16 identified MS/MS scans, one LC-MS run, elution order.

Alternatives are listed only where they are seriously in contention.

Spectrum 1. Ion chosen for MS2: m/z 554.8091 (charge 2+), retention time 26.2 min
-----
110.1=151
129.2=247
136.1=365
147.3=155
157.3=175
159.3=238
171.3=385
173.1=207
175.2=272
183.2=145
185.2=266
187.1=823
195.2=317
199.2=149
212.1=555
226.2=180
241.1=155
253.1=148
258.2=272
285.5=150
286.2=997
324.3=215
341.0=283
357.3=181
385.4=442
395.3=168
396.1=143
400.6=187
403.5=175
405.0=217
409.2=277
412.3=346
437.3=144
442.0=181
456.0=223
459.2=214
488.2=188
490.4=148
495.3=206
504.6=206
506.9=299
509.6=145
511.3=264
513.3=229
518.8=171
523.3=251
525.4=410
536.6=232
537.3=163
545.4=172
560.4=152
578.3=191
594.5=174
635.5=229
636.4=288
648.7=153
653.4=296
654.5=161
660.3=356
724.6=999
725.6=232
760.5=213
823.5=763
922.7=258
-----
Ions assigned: y1 +K 147.3 | y4 +GHA 412.3 | y5 +I 525.4 | y6 +Q 653.4 | y7 +A 724.6 | y8 +V 823.5 | y9 +V 922.7 | b2 +GE 187.1 | b3 +V 286.2 | b4 +V 385.4 | y6-NH3 636.4 | a3 258.2 | a4 357.3 | H immonium 110.1 | y6 isotope 654.5 | y7 isotope 725.6
Possible sequences: {"GEVVAQIGHAK": "very high"}
Share of listed intensity explained: 39% | Backbone bonds with an ion: 7 of 10 | Protein: Phospho-2-dehydro-3-deoxyheptonate aldolase/chorismate mutase (DR_1001, Q9RVM6) | Location: 39-49 | Neutral mass: 1107.604 Da

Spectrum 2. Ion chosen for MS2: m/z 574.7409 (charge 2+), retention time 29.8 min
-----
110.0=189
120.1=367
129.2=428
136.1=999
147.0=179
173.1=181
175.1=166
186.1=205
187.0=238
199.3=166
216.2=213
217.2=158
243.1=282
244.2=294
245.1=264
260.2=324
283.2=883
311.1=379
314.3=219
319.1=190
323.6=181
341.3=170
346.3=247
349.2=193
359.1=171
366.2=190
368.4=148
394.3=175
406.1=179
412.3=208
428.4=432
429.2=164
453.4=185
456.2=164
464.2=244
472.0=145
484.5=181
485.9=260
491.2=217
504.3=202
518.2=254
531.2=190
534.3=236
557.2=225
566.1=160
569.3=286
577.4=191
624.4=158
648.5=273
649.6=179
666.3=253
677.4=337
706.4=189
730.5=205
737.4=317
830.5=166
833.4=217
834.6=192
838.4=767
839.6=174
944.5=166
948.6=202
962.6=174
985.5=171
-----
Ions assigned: y1 +K 147.0 | y3 +DS 349.2 | y4 +D 464.2 | y6 +SD 666.3 | y7 +A 737.4 | y8 +T 838.4 | y9 +F 985.5 | b2 +YF 311.1 | b3 +T 412.3 | y1-H2O 129.2 | y2-H2O 216.2 | b3-H2O 394.3 | a2 283.2 | precursor-H2O++ 566.1 | F immonium 120.1 | y8 isotope 839.6
Possible sequences: {"YFTASDDDSK": "very high"}
Share of listed intensity explained: 32% | Backbone bonds with an ion: 7 of 9 | Protein: Uncharacterized protein (DR_2563, Q9RRC9) | Location: 24-33 | Neutral mass: 1147.467 Da

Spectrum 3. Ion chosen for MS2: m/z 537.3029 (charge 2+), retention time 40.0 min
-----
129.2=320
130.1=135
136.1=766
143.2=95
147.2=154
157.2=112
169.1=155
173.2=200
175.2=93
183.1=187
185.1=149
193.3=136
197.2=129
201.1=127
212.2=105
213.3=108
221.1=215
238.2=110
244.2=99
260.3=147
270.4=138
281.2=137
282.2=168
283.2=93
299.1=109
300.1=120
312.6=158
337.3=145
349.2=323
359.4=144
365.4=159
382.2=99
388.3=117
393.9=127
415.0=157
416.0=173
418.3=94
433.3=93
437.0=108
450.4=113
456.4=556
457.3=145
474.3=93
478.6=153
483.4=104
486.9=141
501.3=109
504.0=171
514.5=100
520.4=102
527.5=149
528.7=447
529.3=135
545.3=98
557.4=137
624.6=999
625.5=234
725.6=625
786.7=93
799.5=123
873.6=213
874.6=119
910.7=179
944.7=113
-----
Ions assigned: y1 +K 147.2 | y2 +L 260.3 | y3 +V 359.4 | y4 +P 456.4 | y5 +A 527.5 | y6 +P 624.6 | y7 +T 725.6 | y9 +GQ 910.7 | b2 +YG 221.1 | b3 +Q 349.2 | b4 +T 450.4 | y1-H2O 129.2 | b4-NH3 433.3 | b5-H2O 529.3 | a2 193.3 | precursor-H2O++ 528.7 | y4 isotope 457.3 | y6 isotope 625.5
Possible sequences: {"YGQTPAPVLK": "very high"}
Share of listed intensity explained: 44% | Backbone bonds with an ion: 9 of 9 | Protein: Enoyl-CoA hydratase/3,2-trans-enoyl-CoA isomerase/3-hydroxyacyl-CoA dehydrogenase (DR_1487, Q9RUA4) | Location: 680-689 | Neutral mass: 1072.591 Da

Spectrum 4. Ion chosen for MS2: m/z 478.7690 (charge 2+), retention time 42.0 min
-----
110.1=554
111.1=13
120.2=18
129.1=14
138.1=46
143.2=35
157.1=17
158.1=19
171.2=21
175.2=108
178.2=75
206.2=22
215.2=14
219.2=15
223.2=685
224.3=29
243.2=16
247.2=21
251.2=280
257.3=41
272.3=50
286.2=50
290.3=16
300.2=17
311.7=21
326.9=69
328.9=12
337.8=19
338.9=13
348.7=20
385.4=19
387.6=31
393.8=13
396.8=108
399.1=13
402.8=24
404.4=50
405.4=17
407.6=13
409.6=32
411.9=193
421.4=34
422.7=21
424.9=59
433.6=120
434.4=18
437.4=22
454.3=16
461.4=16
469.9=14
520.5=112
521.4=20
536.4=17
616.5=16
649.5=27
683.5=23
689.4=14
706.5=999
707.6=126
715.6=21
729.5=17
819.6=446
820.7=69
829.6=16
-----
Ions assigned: y1 +R 175.2 | y3 +FV 421.4 | y4 +V 520.5 | y5 +E 649.5 | y6 +G 706.5 | y7 +I 819.6 | b2 +HI 251.2 | b4 +GE 437.4 | b6 +VF 683.5 | y2-NH3 257.3 | y3-NH3 404.4 | a2 223.2 | y3-NH3 isotope 405.4 | y4 isotope 521.4 | y6 isotope 707.6 | y7 isotope 820.7
Possible sequences: {"HIGEVFVR": "very high"}
Share of listed intensity explained: 60% | Backbone bonds with an ion: 7 of 7 | Protein: DNA-directed RNA polymerase subunit beta' (rpoC, Q9RVW0) | Location: 1199-1206 | Neutral mass: 955.523 Da

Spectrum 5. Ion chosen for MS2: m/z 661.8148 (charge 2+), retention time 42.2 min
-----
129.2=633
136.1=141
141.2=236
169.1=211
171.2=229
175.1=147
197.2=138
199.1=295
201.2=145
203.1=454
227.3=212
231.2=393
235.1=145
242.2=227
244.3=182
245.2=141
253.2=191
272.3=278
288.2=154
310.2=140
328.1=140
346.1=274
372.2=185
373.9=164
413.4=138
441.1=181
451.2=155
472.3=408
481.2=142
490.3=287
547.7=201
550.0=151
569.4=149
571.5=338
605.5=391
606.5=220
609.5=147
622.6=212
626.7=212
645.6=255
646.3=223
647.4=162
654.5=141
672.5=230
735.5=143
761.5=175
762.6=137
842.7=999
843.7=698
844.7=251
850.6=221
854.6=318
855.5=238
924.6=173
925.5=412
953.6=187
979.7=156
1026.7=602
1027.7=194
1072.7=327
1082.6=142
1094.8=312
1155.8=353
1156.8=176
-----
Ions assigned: y1 +R 175.1 | y6 761.5 | y7 +Y 924.6 | b2 +AP 169.1 | a2 141.2 | y3-NH3 or y6-H2O++ 372.2 | Y immonium 136.1
Possible sequences: {"APETYDEQLTR": "high"}
Share of listed intensity explained: 8% | Backbone bonds with an ion: 4 of 10 | Protein: Uncharacterized protein (DR_C0027, Q9RZG0) | Location: 2-12 | Neutral mass: 1321.615 Da

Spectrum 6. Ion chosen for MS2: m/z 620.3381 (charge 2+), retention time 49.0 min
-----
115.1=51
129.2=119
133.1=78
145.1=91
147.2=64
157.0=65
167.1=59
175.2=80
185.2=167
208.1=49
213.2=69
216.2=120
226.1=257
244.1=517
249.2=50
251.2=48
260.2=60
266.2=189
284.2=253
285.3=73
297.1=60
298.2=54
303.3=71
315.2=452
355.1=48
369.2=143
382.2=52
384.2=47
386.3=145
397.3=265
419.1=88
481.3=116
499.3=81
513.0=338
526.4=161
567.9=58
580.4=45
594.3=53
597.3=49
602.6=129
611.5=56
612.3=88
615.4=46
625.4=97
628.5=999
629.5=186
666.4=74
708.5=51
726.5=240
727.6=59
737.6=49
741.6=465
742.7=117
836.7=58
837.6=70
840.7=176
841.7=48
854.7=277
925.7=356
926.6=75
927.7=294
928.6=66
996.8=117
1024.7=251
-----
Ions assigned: y1 +R 175.2 | y2 +Q 303.3 | y5 +PVE 628.5 | y6 +L 741.6 | y7 +V 840.7 | y8 +S 927.7 | y9 +P 1024.7 | y9++ 513.0 | b2 +SG 145.1 | b3 +A 216.2 | b6 +PSV 499.3 | b5-H2O 382.2 | b6-H2O 481.3 | y5 isotope 629.5 | y6 isotope 742.7 | y7 isotope 841.7 | y8 isotope 928.6
Possible sequences: {"SGAPSVLPVEQR": "very high"}
Share of listed intensity explained: 38% | Backbone bonds with an ion: 8 of 11 | Protein: DNA-directed RNA polymerase subunit omega (rpoZ, Q9RRJ6) | Location: 32-43 | Neutral mass: 1238.662 Da

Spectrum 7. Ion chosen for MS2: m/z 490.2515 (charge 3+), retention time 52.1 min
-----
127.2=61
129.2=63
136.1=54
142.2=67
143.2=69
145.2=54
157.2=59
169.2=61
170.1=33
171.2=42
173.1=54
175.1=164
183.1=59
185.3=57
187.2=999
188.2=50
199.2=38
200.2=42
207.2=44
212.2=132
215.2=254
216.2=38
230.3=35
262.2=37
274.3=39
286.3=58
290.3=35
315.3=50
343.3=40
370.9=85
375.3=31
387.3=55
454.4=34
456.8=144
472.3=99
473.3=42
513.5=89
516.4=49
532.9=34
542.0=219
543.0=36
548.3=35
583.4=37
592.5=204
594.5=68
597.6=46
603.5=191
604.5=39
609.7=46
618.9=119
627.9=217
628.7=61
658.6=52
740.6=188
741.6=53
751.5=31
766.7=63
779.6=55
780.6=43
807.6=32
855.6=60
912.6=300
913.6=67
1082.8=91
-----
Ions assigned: y1 +R 175.1 | y2 +V 274.3 | y4 +EL 516.4 | y5 +S 603.5 | y6 +H 740.6 | y6++ 370.9 | y7 +D 855.6 | y8 +G 912.6 | y8++ 456.8 | y9++ +L 513.5 | y10 +G 1082.8 | y11++ +T 592.5 | y12++ +A 627.9 | b2 +DV 215.2 | b3 +A 286.3 | y1-H2O 157.2 | y12-H2O++ 618.9 | a2 187.2 | y10++ or b11++ 542.0 | y5 isotope 604.5 | y6 isotope 741.6 | y8 isotope 913.6
Possible sequences: {"DVATGLGDHSELVR": "very high"}
Share of listed intensity explained: 64% | Backbone bonds with an ion: 11 of 13 | Protein: Endonuclease MutS2 (mutS2, Q9RSZ3) | Location: 119-132 | Neutral mass: 1467.733 Da

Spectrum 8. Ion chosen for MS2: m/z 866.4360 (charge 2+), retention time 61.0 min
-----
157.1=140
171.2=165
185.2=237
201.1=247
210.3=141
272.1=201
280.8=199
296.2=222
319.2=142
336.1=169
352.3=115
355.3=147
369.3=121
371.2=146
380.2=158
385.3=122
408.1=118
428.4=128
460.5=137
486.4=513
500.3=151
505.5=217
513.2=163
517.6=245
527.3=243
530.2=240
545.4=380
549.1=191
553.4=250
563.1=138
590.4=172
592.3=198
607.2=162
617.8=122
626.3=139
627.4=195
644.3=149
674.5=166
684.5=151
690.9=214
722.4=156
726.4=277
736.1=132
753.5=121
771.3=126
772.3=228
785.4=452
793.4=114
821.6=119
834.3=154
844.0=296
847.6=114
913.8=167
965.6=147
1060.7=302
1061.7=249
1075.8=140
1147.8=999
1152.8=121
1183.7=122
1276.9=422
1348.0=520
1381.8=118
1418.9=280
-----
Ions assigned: y4 486.4 | y7 +GNQ 785.4 | y8 +Q 913.8 | y9 +F 1060.7 | y10 +S 1147.8 | y11 +E 1276.9 | y12 +A 1348.0 | y12++ 674.5 | y13 +A 1418.9 | b2 +EA 201.1 | b4 +IA 385.3 | a5 428.4 | y9 isotope 1061.7
Possible sequences: {"EAIAAESFQGNQPTLR": "very high"}
Share of listed intensity explained: 34% | Backbone bonds with an ion: 9 of 15 | Protein: Xanthine dehydrogenase, C-terminal subunit (DR_A0178, Q9RYX6) | Location: 147-162 | Neutral mass: 1730.857 Da

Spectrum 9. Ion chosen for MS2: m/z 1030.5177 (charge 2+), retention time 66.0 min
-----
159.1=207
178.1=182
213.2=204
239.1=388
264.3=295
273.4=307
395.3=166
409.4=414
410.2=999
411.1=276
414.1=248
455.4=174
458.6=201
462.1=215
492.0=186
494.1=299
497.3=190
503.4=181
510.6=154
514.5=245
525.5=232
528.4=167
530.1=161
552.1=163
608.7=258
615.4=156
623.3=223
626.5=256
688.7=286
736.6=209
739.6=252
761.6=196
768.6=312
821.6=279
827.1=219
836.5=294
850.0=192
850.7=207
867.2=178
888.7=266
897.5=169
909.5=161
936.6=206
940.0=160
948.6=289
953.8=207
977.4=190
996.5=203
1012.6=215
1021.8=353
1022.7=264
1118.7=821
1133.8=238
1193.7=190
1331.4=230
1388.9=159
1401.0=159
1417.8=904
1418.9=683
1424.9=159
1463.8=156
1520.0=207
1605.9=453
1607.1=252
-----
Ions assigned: y3 +YVK 409.4 | y6 +VDI 736.6 | y10 1118.7 | y13 +PSD 1417.8 | y15 +ST 1605.9 | b5 455.4 | b6-NH3 525.5 | b7-NH3 626.5 | b13-NH3 1193.7 | a6 514.5 | a7 615.4 | precursor-H2O++ 1021.8 | y13 isotope 1418.9
Possible sequences: {"LGQGVSTPSDPNGNVDIYVK": "high"}
Share of listed intensity explained: 30% | Backbone bonds with an ion: 5 of 19 | Protein: Hexagonally packed intermediate-layer surface protein (hpi, P56867) | Location: 256-275 | Neutral mass: 2059.021 Da

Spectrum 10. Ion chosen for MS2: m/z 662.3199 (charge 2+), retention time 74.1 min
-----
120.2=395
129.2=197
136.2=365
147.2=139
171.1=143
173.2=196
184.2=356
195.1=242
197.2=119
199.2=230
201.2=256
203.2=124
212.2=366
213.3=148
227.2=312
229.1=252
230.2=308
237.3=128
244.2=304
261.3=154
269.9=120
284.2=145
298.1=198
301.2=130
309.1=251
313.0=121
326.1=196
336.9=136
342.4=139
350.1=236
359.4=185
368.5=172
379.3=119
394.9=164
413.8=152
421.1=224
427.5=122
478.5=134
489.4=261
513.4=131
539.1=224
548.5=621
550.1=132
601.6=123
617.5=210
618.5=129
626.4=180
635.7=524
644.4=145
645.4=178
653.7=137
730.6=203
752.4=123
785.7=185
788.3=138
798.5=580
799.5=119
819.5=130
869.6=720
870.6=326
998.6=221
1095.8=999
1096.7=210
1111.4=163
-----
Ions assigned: y3 +LAR 359.4 | y5 +FE 635.7 | y6 +Y 798.5 | y7 +A 869.6 | y8 +E 998.6 | y9 +P 1095.8 | y9++ 548.5 | b2 +NN 229.1 | b3 +P 326.1 | y3-NH3 342.4 | y5-H2O 617.5 | b2-NH3 212.2 | b3-NH3 309.1 | b7-NH3 819.5 | a2 201.2 | precursor-H2O++ 653.7 | F immonium 120.2 | Y immonium 136.2 | y6 isotope 799.5 | y7 isotope 870.6 | y9 isotope 1096.7
Possible sequences: {"NNPEAYFELAR": "very high"}
Share of listed intensity explained: 49% | Backbone bonds with an ion: 6 of 10 | Protein: Tetratricopeptide repeat protein (DR_1200, Q9RV30) | Location: 192-202 | Neutral mass: 1322.625 Da

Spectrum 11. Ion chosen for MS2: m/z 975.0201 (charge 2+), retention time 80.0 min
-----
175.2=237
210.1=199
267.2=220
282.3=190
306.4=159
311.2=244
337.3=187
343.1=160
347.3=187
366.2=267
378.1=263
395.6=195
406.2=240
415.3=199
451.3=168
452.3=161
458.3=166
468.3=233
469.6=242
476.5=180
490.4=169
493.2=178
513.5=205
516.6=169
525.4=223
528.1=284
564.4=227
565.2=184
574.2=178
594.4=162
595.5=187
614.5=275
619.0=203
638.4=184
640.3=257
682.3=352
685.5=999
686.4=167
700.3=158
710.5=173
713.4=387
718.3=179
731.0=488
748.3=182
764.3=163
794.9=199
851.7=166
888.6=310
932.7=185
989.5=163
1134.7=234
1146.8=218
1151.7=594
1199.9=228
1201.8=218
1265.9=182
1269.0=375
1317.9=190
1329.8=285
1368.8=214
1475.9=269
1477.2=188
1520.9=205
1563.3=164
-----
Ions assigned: y3 +EAK 347.3 | y6 +PQL 685.5 | y13 1368.8 | b7 682.3 | b12 1151.7 | b5-NH3 493.2 | b6-NH3 564.4 | b12-NH3 1134.7 | y6 isotope 686.4
Possible sequences: {"LPGNQATPDSGLIPQLEAK": "high"}
Share of listed intensity explained: 21% | Backbone bonds with an ion: 5 of 18 | Protein: ATP-dependent zinc metalloprotease FtsH (ftsH, Q9RYM2) | Location: 117-135 | Neutral mass: 1948.026 Da

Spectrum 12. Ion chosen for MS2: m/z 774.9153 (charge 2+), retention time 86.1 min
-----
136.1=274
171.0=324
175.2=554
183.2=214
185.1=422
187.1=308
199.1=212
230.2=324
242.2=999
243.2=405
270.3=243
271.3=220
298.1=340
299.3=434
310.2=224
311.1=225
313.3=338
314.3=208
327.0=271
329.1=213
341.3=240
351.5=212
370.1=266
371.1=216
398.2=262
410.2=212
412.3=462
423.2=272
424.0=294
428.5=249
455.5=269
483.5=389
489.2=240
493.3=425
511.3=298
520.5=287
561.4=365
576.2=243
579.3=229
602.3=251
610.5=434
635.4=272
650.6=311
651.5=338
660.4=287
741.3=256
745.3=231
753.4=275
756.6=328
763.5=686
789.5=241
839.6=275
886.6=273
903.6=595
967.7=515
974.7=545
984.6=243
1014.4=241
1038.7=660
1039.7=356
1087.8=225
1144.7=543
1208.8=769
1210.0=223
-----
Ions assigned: y1 +R 175.2 | y6 650.6 | y7 +I 763.5 | y9 +GM(ox) 967.7 | y10 +A 1038.7 | y12 +GL 1208.8 | b3 +AGL 242.2 | b4 +V 341.3 | b5 +G 398.2 | b6 +L 511.3 | y2-H2O 270.3 | b6-H2O 493.3 | a6 483.5 | y10 isotope 1039.7
Possible sequences: {"AGLVGLAGM(ox)IGSAM(ox)LR": "very high"}
Share of listed intensity explained: 31% | Backbone bonds with an ion: 8 of 15 | Protein: EF-hand domain-containing protein (DR_2240, Q9RS87) | Location: 125-140 | Neutral mass: 1547.816 Da

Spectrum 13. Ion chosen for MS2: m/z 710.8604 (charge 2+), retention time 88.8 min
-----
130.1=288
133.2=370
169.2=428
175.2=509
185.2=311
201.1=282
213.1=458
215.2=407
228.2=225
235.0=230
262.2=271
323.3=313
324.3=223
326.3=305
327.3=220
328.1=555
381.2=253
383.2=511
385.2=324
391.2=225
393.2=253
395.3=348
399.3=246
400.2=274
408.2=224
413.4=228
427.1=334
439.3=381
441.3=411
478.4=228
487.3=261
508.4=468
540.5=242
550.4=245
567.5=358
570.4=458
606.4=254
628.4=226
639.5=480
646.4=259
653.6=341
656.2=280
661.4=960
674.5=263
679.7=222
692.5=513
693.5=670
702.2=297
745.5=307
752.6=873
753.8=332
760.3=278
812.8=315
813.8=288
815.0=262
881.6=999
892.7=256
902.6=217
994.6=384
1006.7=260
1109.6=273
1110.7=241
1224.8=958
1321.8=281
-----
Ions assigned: y1 +R 175.2 | y4 +AVY 508.4 | y5 +M 639.5 | y6 +L 752.6 | y7 +E 881.6 | y7++ 441.3 | y8 +L 994.6 | y9 +D 1109.6 | y10 +D 1224.8 | y11 +P 1321.8 | y11++ 661.4 | b5 540.5 | a2 169.2 | a4 399.3 | precursor-H2O++ 702.2 | y9 isotope 1110.7
Possible sequences: {"VPDDLELMAVYR": "very high"}
Share of listed intensity explained: 35% | Backbone bonds with an ion: 9 of 11 | Protein: Nitroreductase domain-containing protein (DR_1271, Q9RUW0) | Location: 211-222 | Neutral mass: 1419.706 Da

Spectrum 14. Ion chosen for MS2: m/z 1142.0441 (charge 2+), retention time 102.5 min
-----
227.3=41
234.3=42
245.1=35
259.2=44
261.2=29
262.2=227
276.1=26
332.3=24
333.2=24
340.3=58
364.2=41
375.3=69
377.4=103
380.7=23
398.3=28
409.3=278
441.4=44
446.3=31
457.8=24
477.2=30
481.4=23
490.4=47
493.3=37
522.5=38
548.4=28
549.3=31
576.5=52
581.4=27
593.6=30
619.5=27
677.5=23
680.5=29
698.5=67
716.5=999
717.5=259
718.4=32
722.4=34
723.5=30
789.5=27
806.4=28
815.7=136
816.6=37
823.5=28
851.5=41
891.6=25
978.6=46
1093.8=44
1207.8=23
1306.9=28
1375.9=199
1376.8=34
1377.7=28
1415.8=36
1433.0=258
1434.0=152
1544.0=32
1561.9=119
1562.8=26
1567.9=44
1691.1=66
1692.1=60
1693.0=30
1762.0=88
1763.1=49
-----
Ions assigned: y3 +TEK 377.4 | y4 +L 490.4 | y5 +E 619.5 | y6 +P 716.5 | y7 +V 815.7 | y8 +Y 978.6 | y9 +D 1093.8 | y10 +N 1207.8 | y12 +PA 1375.9 | y13 +G 1433.0 | y14 +E 1561.9 | y15 +E 1691.1 | y16 +A 1762.0 | b2 +FN 262.2 | b3 +F 409.3 | b4 +L 522.5 | b5 +A 593.6 | b6 +E 722.4 | b7 +E 851.5 | b14 1567.9 | y2-NH3 259.2 | y6-H2O 698.5 | y13-NH3 1415.8 | y14-H2O 1544.0 | b5-NH3 576.5 | b8-NH3 891.6 | a2 234.3 | a7 823.5 | y6 isotope 717.5 | y7 isotope 816.6 | y12 isotope 1376.8 | y13 isotope 1434.0 | y14 isotope 1562.8 | y15 isotope 1692.1 | y16 isotope 1763.1
Possible sequences: {"FNFLAEEGPANDYVPELTEK": "very high"}
Share of listed intensity explained: 80% | Backbone bonds with an ion: 15 of 19 | Protein: Polyribonucleotide nucleotidyltransferase (pnp, Q9RSR1) | Location: 229-248 | Neutral mass: 2282.074 Da

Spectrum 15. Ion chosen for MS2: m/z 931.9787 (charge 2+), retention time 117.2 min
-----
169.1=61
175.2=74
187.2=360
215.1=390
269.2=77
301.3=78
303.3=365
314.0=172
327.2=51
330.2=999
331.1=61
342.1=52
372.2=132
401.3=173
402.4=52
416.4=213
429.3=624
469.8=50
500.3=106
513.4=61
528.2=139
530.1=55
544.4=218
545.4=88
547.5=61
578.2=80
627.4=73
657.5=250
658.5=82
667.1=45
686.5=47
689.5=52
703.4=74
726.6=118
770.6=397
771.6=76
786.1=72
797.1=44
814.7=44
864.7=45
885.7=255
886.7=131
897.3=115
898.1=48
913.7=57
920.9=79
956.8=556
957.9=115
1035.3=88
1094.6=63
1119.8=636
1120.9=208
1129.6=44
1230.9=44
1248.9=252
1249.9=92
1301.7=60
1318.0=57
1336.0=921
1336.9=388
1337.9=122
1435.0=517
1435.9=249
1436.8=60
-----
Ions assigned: y1 +R 175.2 | y3 +GA 303.3 | y4 +I 416.4 | y5 +Q 544.4 | y6 +L 657.5 | y7 +I 770.6 | y8 +D 885.7 | y9 +A 956.8 | y10 +Y 1119.8 | y11 +E 1248.9 | y12 +S 1336.0 | y13 +V 1435.0 | b2 +DV 215.1 | b3 +D 330.2 | b4 +V 429.3 | b5 +V 528.2 | y11-H2O 1230.9 | b7-H2O 726.6 | b12-H2O 1301.7 | a2 187.2 | a4 401.3 | a5 500.3 | y5 isotope 545.4 | y6 isotope 658.5 | y7 isotope 771.6 | y8 isotope 886.7 | y9 isotope 957.9 | y10 isotope 1120.9 | y11 isotope 1249.9 | y12 isotope 1336.9 | y13 isotope 1435.9
Possible sequences: {"DVDVVSEYADILQIGAR": "very high"}
Share of listed intensity explained: 80% | Backbone bonds with an ion: 14 of 16 | Protein: Phospho-2-dehydro-3-deoxyheptonate aldolase/chorismate mutase (DR_1001, Q9RVM6) | Location: 207-223 | Neutral mass: 1861.943 Da

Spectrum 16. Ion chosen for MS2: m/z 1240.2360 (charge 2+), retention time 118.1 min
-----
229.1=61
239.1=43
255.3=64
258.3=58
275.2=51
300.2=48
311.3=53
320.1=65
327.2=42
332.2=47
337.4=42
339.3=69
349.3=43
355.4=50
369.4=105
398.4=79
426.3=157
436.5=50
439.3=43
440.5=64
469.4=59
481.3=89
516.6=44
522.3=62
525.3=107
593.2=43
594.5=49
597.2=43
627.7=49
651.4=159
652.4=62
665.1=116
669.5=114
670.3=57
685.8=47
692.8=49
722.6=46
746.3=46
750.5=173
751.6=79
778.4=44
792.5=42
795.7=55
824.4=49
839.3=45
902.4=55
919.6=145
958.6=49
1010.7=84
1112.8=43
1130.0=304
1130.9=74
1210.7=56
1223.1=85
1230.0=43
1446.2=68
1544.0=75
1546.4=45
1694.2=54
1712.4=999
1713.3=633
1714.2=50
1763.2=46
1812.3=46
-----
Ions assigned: y3 +PPR 369.4 | y4 +A 440.5 | y9 919.6 | y11 +PL 1130.0 | y15 1544.0 | y17 +PA 1712.4 | b5 426.3 | b6 +V 525.3 | b8 +GS 669.5 | y2-NH3 255.3 | b8-H2O 651.4 | b9-H2O 750.5 | a5 398.4 | b9-H2O isotope 751.6 | y11 isotope 1130.9 | y17 isotope 1713.3
Possible sequences: {"AALGLVGSVPAVESVPLPGLVLAPPR": "high"}
Share of listed intensity explained: 56% | Backbone bonds with an ion: 9 of 25 | Protein: Probable replication restart protein PriA (priA, P0DXX8) | Location: 553-578 | Neutral mass: 2478.457 Da

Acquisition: Sample species: Deinococcus radiodurans R1 = ATCC 13939 = DSM 20539. The sample: strain: R1 (ATCC 13939); material: whole-cell lysate; genotype: wild type; treatment: 8-oxoG-modified RNA bait; medium: TGY; time: harvested at OD600 0.8; extract: RNA affinity pull-down eluate. The peptides result from digestion with trypsin. The spectra were recorded with HCD fragmentation. Fragments were measured at unit resolution, so match them within 0.5 m/z.